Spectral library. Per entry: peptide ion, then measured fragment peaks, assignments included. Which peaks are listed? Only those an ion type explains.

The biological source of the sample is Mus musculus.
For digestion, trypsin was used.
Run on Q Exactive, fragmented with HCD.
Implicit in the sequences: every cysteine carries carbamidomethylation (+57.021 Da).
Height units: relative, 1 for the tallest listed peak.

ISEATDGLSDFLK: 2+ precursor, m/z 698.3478
#1 102.055|0.36 imm. E
#2 120.080|1.00 imm. F
#3 129.102|0.59 y1-H2O+
#4 130.086|0.48 y1-NH3+
#5 147.112|0.54 y1+
#6 173.127|0.51 a2+
#7 183.112|0.27 b2-H2O+
#8 189.086|0.19 int. SE-CO
#9 199.070|0.19 int. SE-H2O
#10 201.122|0.57 b2+
#11 217.081|0.35 int. SE
#12 288.118|0.30 int. SEA
#13 312.154|0.43 b3-H2O+
#14 407.263|0.29 y3+
#15 522.293|0.19 y4+
#16 609.321|0.57 y5+
#17 779.426|0.58 y7+
#18 894.456|0.30 y8+
#19 995.499|0.53 y9+
#20 1066.537|0.24 y10+
#21 1067.543|0.25 y10+ M+1
#22 1195.579|0.20 y11+
#23 1264.592|0.16 y12-H2O+
#24 1282.608|0.31 y12+
Certainty: fairly confident, 90%

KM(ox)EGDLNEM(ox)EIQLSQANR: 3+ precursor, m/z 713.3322
#1 158.092|0.08 y1-NH3+
#2 175.118|0.15 y1+
#3 187.070|0.06 int. EG
#4 201.122|0.10 int. LS
#5 212.139|0.09 b2-CH4SO+
#6 216.097|0.07 int. SQ
#7 228.132|0.06 int. LN
#8 259.073|0.13 int. M(ox)E-H2O
#9 277.085|0.27 int. M(ox)E
#10 360.198|0.16 y3+
#11 488.256|0.26 y4+
#12 540.719|0.06 b9++
#13 558.263|0.09 y5-NH3+
#14 575.288|0.71 y5+
#15 577.228|0.14 b5+
#16 688.372|0.62 y6+
#17 690.312|0.15 b6+
#18 799.408|0.29 y7-NH3+
#19 804.354|0.18 b7+
#20 816.429|1.00 y7+
#21 929.514|0.24 y8+
#22 933.394|0.22 b8+
#23 1016.434|0.10 b9-CH4SO+
#24 1058.552|0.16 y9+
#25 1141.593|0.06 y10-CH4SO+
#26 1145.475|0.13 b10-CH4SO+
#27 1209.475|0.18 b10+
#28 1258.553|0.10 b11-CH4SO+
#29 1322.566|0.07 b11+
Certainty: confident, 99%

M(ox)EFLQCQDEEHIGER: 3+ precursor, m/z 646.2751
#1 175.118|0.87 y1+
#2 213.086|0.33 b2-CH4SO+
#3 242.149|0.29 int. LQ
#4 249.089|0.58 a2+
#5 259.074|0.51 b2-H2O+
#6 277.084|0.71 b2+
#7 289.096|0.33 int. QC
#8 306.164|0.24 y5++
#9 361.182|1.00 y3+
#10 417.152|0.27 int. QCQ
#11 424.152|0.94 b3+
#12 474.265|0.78 y4+
#13 548.241|0.35 y9-NH3++
#14 611.325|0.87 y5+
#15 628.251|0.31 y10-NH3++
#16 636.766|0.59 y10++
#17 691.791|0.48 y11-H2O++
#18 692.285|0.81 y11-NH3++
#19 869.409|0.78 y7+
#20 984.435|0.68 y8+
#21 1094.486|0.29 y9-H2O+
#22 1112.495|0.38 y9+
#23 1272.521|0.71 y10+
Certainty: confident, 99%